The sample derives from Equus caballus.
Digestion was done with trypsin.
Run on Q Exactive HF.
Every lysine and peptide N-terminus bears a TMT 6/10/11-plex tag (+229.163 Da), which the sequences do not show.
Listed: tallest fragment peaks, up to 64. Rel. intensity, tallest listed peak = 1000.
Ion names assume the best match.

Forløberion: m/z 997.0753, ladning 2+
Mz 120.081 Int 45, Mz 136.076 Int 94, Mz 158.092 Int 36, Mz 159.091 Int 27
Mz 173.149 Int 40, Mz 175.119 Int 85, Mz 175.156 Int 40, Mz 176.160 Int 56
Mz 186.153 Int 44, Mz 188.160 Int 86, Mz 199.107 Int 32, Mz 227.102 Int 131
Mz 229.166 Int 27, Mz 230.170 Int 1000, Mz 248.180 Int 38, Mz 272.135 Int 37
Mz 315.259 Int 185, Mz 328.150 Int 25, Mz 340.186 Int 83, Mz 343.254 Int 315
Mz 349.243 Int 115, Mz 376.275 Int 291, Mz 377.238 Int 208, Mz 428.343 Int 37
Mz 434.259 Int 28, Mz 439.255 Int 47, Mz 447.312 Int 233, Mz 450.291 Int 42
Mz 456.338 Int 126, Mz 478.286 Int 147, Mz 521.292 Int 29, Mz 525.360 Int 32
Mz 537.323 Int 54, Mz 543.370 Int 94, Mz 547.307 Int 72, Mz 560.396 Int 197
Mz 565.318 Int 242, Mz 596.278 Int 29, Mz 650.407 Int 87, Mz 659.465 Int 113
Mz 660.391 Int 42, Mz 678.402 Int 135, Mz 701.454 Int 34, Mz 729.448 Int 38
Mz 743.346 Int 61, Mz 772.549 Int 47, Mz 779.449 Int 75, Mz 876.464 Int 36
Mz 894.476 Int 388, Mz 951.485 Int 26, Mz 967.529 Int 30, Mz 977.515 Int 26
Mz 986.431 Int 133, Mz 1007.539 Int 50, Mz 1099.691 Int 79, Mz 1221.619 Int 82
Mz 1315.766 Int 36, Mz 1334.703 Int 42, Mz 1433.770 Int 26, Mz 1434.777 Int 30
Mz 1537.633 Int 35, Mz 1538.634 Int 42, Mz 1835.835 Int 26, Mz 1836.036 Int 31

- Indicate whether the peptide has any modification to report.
  No, none to report.

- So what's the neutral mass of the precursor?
  In daltons, 1992.136, from (m/z − 1.00728) × 2.

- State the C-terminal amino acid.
  Residue: lysine (K).

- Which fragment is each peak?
  376.28 y1; 447.31 y2; 560.40 y3; 659.47 y4; 772.55 y5; 1099.69 y8; 1315.77 y10; 377.24 b1; 478.29 b2; 565.32 b3; 678.40 b4; 779.45 b5; 894.48 b6; 1221.62 b9; 1334.70 b10; 1433.77 b11; 543.37 y3-NH3; 547.31 b3-H2O; 660.39 b4-H2O; 876.46 b6-H2O; 977.52 b7-H2O; 349.24 a1; 450.29 a2; 537.32 a3; 650.41 a4; 199.11 int TP; 227.10 int PE; 328.15 int TPE; 340.19 int PEI; 439.26 int PEIV; 120.08 immonium F; 230.17 intact tag; 1434.78 b11 isotope

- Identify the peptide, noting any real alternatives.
  FTSITDTPEIVLAK
Conf.: 99%
Alternative assignments: none
Probable second peptide in the scan: LISWYDNEFGYSNR (2+), giving 175.12 y1; 456.34 b2; 596.28 y5; 729.45 b4; 743.35 y6; 986.43 y8; 1007.54 b6; 1537.63 y12